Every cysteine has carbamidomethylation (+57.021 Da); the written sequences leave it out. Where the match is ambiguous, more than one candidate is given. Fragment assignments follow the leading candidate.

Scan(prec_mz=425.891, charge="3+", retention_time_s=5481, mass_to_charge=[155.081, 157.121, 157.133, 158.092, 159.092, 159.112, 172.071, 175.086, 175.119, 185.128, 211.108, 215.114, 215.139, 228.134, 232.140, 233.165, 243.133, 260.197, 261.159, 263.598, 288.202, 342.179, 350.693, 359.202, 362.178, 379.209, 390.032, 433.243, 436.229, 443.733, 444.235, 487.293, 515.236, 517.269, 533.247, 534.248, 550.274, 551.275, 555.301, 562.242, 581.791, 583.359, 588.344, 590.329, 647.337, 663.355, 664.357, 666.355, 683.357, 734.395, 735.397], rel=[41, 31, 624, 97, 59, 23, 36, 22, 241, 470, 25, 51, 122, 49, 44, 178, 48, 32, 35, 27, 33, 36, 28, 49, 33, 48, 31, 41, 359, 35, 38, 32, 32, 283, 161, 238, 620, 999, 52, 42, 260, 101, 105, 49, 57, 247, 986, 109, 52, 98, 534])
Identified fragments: 175.119 y1, 359.202 y3, 350.693 y6++, 443.733 y7++, 517.269 y8++, 581.791 y9++, 243.133 b2, 551.275 b9++, 158.092 y1-NH3, 342.179 y3-NH3, 555.301 y5-NH3, 683.357 y6-NH3, 215.139 a2, 159.092 Imm-W, 444.235 y7++ iso1
Best match: IEFWQGRPSR, high, 99%
PTMs: none | Monoisotopic mass: 1274.6520 Da | Matched intensity: 30% | Cleavages seen: 6 of 9 | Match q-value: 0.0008 | Source protein: Pyridoxine/pyridoxamine 5'-phosphate oxidase (pdxH, Q9I4S5) | Precursor neutral mass: 1274.651 Da | Order not fixed by the main ion series: Q5-R7, P8-S9

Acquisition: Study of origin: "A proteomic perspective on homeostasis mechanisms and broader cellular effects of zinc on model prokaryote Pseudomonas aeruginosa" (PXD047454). The sample analysed here came from Pseudomonas aeruginosa PAO1. Sample conditions: material: cells; medium: M9 minimal medium; time: 16 h (mid-log phase). The protease used was trypsin. Instrument | Q Exactive.